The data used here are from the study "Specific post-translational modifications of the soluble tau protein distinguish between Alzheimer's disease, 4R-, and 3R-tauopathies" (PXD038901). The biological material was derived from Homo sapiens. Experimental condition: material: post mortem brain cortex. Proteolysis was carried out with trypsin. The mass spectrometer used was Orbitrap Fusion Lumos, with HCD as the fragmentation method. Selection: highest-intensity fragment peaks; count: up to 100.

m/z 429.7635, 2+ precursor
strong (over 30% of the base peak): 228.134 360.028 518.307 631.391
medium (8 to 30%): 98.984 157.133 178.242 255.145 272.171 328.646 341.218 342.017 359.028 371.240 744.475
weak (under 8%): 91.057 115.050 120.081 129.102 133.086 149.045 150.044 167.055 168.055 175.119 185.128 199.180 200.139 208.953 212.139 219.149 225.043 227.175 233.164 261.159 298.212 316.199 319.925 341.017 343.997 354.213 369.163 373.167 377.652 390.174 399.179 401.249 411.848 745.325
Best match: (+43.01)-ALLFVPR (probable, 85%) / anything else (outside chance, 15%)
Modified residues: carbamylation on the N-terminus
Theoretical neutral mass: 857.5123 Da
Error: +0.1 ppm
Share of listed intensity explained: 66%
Fragment matches:
115.050 b1
120.081 imm F
175.119 y1
199.180 internal-LL-28
200.139 a2
227.175 internal-LL
228.134 b2
233.164 internal-LF-28
255.145 y2-17
261.159 internal-LF
272.171 y2
316.199 y5(2+)
341.218 b3
354.213 y3-17
371.240 y3
518.307 y4
631.391 y5
744.475 y6